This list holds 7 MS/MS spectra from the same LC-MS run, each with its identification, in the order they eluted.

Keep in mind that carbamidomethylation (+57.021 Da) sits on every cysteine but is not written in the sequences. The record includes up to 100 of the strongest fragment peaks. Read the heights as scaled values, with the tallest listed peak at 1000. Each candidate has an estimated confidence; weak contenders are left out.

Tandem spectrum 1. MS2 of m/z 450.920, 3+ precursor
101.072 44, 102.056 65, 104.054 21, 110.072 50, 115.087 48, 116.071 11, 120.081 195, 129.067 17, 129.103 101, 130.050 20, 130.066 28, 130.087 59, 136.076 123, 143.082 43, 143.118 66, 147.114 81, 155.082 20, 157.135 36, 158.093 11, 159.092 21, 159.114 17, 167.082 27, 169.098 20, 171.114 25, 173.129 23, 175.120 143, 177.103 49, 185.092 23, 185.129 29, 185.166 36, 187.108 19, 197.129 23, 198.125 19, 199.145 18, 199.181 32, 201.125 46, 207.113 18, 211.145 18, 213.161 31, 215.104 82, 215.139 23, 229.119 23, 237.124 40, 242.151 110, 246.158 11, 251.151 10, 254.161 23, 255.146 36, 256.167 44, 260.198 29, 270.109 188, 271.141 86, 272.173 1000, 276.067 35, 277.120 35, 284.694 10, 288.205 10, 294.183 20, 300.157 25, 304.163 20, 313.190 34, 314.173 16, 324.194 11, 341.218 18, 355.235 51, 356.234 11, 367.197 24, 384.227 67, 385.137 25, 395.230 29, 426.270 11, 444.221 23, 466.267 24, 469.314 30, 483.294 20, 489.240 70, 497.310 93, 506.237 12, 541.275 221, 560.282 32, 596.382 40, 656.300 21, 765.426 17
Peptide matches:
- AALQLVVDPGDPR, 99%
Modifications: none | Matched intensity: 61% | Protein match: Serine/threonine-protein kinase PAK 4 (PAK4, O96013) | Stretches of unproven order: G10-D11
Peak identities: y1 (175.120), y2 (272.173), y4 (444.221), y5 (541.275), y5^2 (271.141), y6 (656.300), b2 (143.082), b3 (256.167), b4 (384.227), b5 (497.310), b6 (596.382), y1-NH3 (158.093), y2-H2O (254.161), y2-NH3 (255.146), b4-NH3 (367.197), a2 (115.087), a5 (469.314), internal PG (155.082), internal AL-CO (157.135), internal AL (185.129), internal LV-CO (185.166), internal VD-CO (187.108), internal VV (199.145), internal LV (213.161), internal VD (215.104), internal LQ (242.151), internal DPG (270.109), internal ALQ (313.190), internal VVD (314.173), internal QLV (341.218), internal LQL (355.235), internal DPGD (385.137), internal ALQL (426.270), Imm-Q (101.072)

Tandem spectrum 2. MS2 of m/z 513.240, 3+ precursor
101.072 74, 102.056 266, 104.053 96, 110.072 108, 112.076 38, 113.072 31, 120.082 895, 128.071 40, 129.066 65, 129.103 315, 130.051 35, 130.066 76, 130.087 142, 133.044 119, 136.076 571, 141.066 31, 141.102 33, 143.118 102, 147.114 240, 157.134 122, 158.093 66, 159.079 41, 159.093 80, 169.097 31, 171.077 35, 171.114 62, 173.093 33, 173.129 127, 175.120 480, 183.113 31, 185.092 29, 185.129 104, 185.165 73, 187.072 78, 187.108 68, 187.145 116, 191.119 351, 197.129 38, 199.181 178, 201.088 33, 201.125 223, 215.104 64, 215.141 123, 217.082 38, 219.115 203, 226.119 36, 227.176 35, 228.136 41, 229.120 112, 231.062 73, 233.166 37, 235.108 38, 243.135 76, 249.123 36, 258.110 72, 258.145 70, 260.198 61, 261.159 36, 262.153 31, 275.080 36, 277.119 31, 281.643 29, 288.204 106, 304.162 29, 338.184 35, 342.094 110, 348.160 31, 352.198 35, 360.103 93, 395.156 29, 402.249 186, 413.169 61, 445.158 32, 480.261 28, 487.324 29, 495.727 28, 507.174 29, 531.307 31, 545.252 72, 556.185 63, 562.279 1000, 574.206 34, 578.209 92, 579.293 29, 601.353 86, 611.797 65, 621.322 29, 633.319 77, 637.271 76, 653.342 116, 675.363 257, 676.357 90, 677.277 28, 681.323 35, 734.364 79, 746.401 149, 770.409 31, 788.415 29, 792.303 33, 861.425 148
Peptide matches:
- AFEN[Deamidated]DVDALCNLR, 99%
Modifications: deamidation on N4 | Matched intensity: 46% | Protein match: Propionyl-CoA carboxylase beta chain, mitochondrial (PCCB, P05166) | Stretches of unproven order: A1-F2, N4-D5
Peak identities: y1 (175.120), y2 (288.204), y3 (402.249), y4 (562.279), y4^2 (281.643), y5 (675.363), y5^2 (338.184), y6 (746.401), y7 (861.425), b2 (219.115), b3 (348.160), b5 (578.209), b6 (677.277), b7 (792.303), y1-NH3 (158.093), y4-NH3 (545.252), a2 (191.119), internal EN[Deamidated]D-H2O (342.094), internal EN[Deamidated]D (360.103), internal N[Deamidated]DVD (445.158), internal FEN[Deamidated]D (507.174), Imm-E (102.056), Imm-F (120.082), Imm-C(cam) (133.044)

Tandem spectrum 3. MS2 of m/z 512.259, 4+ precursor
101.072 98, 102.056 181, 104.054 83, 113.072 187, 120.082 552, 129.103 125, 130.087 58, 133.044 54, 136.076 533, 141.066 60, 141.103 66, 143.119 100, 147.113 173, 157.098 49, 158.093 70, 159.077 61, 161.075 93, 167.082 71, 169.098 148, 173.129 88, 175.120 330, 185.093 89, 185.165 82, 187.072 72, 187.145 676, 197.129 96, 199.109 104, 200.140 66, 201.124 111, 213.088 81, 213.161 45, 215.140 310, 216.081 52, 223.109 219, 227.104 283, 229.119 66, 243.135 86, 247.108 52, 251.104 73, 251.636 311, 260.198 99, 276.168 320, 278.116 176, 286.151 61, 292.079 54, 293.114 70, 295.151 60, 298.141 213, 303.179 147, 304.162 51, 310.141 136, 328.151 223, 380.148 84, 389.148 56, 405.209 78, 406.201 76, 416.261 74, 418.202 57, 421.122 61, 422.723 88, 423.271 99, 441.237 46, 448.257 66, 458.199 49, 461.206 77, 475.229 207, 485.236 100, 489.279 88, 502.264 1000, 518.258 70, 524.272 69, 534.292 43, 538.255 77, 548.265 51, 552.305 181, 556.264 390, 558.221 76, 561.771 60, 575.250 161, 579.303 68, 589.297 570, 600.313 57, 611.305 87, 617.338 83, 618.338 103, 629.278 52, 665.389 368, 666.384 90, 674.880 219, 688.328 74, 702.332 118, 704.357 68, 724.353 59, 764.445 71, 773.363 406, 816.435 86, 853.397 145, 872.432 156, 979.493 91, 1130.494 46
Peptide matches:
- TLPETLDPAEYNISPETR, 99%
Modifications: none | Matched intensity: 43% | Protein match: NADH dehydrogenase [ubiquinone] 1 beta subcomplex subunit 4 (NDUFB4, O95168) | Stretches of unproven order: T1-L2, P3-E4, T5-E10, Y11-I13
Peak identities: y1 (175.120), y2 (276.168), y3 (405.209), y4 (502.264), y4^2 (251.636), y5 (589.297), y5^2 (295.151), y8 (979.493), b2 (215.140), b4 (441.237), y1-NH3 (158.093), y4-NH3 (485.236), b2-H2O (197.129), b5-H2O (524.272), a2 (187.145), internal PAE (298.141), internal PET-H2O (310.141), internal PET (328.151), internal PAEY (461.206), internal PETLD (556.264), internal PAEYN (575.250), internal PAEYNI (688.328), Imm-E (102.056), Imm-Y (136.076)

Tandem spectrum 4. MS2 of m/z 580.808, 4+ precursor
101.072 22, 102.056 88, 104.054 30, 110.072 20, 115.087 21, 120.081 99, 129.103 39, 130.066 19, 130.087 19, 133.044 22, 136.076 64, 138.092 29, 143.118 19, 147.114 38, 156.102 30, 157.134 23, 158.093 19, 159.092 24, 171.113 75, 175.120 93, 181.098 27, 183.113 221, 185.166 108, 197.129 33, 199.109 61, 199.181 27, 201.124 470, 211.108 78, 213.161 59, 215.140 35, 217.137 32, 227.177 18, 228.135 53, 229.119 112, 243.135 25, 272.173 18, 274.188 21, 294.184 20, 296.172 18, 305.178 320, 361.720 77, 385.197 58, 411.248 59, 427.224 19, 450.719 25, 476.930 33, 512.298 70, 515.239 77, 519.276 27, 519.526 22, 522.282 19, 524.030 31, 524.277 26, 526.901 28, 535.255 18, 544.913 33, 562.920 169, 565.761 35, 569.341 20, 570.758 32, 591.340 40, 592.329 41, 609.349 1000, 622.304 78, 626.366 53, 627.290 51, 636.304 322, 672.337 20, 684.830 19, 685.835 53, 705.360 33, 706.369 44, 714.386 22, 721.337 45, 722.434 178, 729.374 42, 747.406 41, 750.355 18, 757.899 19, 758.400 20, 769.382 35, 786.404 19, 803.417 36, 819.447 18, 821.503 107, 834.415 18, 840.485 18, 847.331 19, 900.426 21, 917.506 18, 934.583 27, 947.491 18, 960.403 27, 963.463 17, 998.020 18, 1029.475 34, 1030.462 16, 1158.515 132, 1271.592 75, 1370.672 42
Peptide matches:
- EVPTLDRADMEELVIPTHVR, 99%
Modifications: none | Matched intensity: 53% | Protein match: Left-right determination factor 1 (LEFTY1, O75610) | Stretches of unproven order: E1-V2, L5-E12
Peak identities: y1 (175.120), y2 (274.188), y3 (411.248), y4 (512.298), y5 (609.349), y5^2 (305.178), y6 (722.434), y6^2 (361.720), y7 (821.503), y8 (934.583), y16^2 (947.491), y17^2 (998.020), b2 (229.119), b4 (427.224), b13^2 (750.355), y1-NH3 (158.093), y5-H2O (591.340), y5-H2O^2 (296.172), b2-H2O (211.108), a1 (102.056), a2 (201.124), internal PT-CO (171.113), internal PT-H2O (181.098), internal LV-CO (185.166), internal VP (197.129), internal PT (199.109), internal LV (213.161), internal TL (215.140), internal EL (243.135), Imm-M (104.054), Imm-H (110.072)

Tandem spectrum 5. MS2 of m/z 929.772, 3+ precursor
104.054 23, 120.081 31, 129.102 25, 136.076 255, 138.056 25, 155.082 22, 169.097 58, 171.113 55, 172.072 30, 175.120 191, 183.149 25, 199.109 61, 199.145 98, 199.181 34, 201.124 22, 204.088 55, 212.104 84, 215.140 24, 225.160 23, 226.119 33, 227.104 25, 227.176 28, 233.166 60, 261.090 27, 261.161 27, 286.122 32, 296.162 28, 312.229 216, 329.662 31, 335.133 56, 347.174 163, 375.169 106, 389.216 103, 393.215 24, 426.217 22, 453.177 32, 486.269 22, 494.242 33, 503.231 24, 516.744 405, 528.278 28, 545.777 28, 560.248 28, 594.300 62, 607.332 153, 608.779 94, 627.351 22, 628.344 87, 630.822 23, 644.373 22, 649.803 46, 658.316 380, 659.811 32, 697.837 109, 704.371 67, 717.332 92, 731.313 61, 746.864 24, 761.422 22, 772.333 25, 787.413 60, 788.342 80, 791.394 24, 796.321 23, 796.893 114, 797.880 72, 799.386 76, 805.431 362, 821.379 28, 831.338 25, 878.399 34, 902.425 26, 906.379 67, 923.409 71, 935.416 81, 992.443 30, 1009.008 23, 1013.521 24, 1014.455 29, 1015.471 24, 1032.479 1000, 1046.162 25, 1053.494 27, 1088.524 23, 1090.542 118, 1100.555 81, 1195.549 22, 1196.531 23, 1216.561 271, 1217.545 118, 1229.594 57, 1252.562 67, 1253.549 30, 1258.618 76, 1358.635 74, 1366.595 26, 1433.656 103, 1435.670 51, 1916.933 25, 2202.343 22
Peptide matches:
- TPPPPAMIPMGPAYNGYPGGYPGDVDR, 99%
Modifications: none | Matched intensity: 53% | Protein match: Lipolysis-stimulated lipoprotein receptor (LSR, Q86X29) | Stretches of unproven order: T1-P2, P5-I8, P9-G11, P12-Y14, P22-D24, V25-D26
Peak identities: y1 (175.120), y3 (389.216), y6 (658.316), y6^2 (329.662), y7 (821.379), y8 (878.399), y9 (935.416), y10 (1032.479), y10^2 (516.744), y11 (1195.549), y12 (1252.562), y13 (1366.595), b2 (199.109), b3 (296.162), b4 (393.215), b8 (805.431), b11 (1090.542), y10-H2O (1014.455), b8-H2O (787.413), a2 (171.113), internal GP (155.082), internal PA (169.097), internal NG (172.072), internal PGG (212.104), internal GPA (226.119), internal PMG (286.122), internal YNG (335.133), internal GYPG (375.169), internal PPPAM (494.242), internal PPPAMI (607.332), Imm-M (104.054), Imm-Y (136.076)

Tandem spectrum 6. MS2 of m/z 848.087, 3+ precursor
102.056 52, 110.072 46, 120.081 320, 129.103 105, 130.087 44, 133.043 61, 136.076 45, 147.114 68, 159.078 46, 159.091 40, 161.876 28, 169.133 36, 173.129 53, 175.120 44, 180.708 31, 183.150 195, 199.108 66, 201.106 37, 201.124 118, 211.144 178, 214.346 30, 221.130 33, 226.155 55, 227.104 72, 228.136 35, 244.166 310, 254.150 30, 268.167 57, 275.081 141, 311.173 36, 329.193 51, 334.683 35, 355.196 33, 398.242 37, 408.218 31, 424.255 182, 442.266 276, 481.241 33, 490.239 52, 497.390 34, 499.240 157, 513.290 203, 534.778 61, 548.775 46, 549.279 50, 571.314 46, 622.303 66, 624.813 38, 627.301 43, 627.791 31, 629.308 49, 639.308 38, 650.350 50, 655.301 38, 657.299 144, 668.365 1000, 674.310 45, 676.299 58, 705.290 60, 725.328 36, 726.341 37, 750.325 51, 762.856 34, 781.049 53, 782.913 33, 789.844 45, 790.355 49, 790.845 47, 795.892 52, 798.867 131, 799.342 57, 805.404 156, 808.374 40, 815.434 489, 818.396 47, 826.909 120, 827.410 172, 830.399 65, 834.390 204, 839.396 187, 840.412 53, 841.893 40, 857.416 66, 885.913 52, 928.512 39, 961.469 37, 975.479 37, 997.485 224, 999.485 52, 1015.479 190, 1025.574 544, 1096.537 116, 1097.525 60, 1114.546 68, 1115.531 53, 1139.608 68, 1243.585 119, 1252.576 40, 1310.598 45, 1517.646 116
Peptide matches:
- SGFDHLSLGTVECNPLFPEPTPK, 99%
Modifications: only the fixed ones | Matched intensity: 71% | Protein match: Exophilin-5 (EXPH5, Q8NEV8) | Stretches of unproven order: S1-L6, S7-L8, G9-T10, P20-T21
Peak identities: y1 (147.114), y2 (244.166), y4 (442.266), y5 (571.314), y6 (668.365), y6^2 (334.683), y7 (815.434), y7^2 (408.218), y8 (928.512), y9 (1025.574), y9^2 (513.290), y10 (1139.608), b6 (657.299), b8 (857.416), b10 (1015.479), b11 (1114.546), b12 (1243.585), b12^2 (622.303), b14 (1517.646), y1-H2O (129.103), y1-NH3 (130.087), y2-H2O (226.155), y4-H2O (424.255), y6-H2O (650.350), b8-H2O (839.396), b10-H2O (997.485), b10-H2O^2 (499.240), b11-H2O (1096.537), b11-H2O^2 (548.775), b14-H2O^2 (750.325), b15-H2O^2 (798.867), b15-NH3^2 (799.342), a6 (629.308), internal GT (159.078), internal LS-CO (173.129), internal PL-CO (183.150), internal PT (199.108), internal LS (201.124), internal PL (211.144), internal PE (227.104), internal CN (275.081), Imm-E (102.056), Imm-H (110.072), Imm-F (120.081), Imm-C(cam) (133.043), b11-H2O^2 isotope (549.279)

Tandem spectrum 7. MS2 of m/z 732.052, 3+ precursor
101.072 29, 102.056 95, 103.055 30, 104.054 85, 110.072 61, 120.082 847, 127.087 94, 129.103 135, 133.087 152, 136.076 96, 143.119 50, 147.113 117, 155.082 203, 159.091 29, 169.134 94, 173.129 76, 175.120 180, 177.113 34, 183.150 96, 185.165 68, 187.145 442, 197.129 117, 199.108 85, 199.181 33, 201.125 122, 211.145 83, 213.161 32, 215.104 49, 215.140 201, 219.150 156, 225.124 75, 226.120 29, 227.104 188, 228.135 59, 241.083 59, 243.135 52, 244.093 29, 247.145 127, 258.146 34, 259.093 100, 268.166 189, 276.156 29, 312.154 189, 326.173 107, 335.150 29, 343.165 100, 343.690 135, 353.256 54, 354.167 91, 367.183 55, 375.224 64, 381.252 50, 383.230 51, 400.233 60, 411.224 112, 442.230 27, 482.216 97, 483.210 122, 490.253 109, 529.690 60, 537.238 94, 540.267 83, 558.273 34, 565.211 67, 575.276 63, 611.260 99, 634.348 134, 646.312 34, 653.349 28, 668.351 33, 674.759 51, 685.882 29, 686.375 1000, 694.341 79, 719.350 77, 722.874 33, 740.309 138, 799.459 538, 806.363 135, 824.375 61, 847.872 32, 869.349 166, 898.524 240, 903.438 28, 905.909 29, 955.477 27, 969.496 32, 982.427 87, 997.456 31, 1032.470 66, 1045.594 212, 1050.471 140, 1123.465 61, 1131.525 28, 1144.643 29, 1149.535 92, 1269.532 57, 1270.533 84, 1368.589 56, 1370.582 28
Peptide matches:
- TISSNSFSPEVFVLPVDVEK, 99%
Modifications: none | Matched intensity: 62% | Protein match: Protein associated with UVRAG as autophagy enhancer (RUBCNL, Q9H714) | Stretches of unproven order: T1-I2, S3-S8, P9-E10, P15-V16
Peak identities: y1 (147.113), y2 (276.156), y3 (375.224), y4 (490.253), y6 (686.375), y6^2 (343.690), y7 (799.459), y7^2 (400.233), y8 (898.524), y9 (1045.594), y10 (1144.643), y12^2 (685.882), b2 (215.140), b8 (824.375), b10 (1050.471), b11 (1149.535), y1-H2O (129.103), y2-H2O (258.146), y6-H2O (668.351), b2-H2O (197.129), b8-H2O (806.363), b9-H2O (903.438), b10-H2O (1032.470), b11-H2O (1131.525), a2 (187.145), internal IS-CO (173.129), internal LP-CO (183.150), internal VL-CO (185.165), internal PE-CO (199.108), internal IS (201.125), internal LP (211.145), internal VL (213.161), internal VD (215.104), internal VF-CO (219.150), internal PE (227.104), internal VF (247.145), internal PVD (312.154), internal PEV (326.173), internal PVDV (411.224), internal PVDVE (540.267), Imm-E (102.056), Imm-F (120.082)

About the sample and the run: Origin (species): Homo sapiens. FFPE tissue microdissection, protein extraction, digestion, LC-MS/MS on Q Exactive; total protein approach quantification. Recorded for this sample: material: colorectal tissue, microdissected cells (FFPE); clinical group: adenoma. Peptides were generated by digestion with trypsin. For these spectra the fragmentation method was HCD.